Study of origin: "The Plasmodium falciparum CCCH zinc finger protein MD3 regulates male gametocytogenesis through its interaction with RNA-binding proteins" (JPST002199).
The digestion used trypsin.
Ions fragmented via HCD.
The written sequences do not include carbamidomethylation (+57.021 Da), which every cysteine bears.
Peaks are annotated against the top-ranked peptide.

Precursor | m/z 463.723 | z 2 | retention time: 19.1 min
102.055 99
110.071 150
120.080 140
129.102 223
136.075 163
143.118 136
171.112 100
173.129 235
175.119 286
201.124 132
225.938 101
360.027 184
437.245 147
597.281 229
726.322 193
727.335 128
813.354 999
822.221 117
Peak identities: y1 (175.119); y3 (437.245); y4 (597.281); y5 (726.322); y6 (813.354); b2 (201.124); a2 (173.129); Imm-E (102.055); Imm-Y (136.075)
Peptide call: ISECYVR (confident)
Modifications: only the fixed ones; Formula: C39H63N11O13S; Theoretical neutral mass: 925.4328 Da; Cleavages seen: 5 of 6; Stretches of unproven order: Y5-V6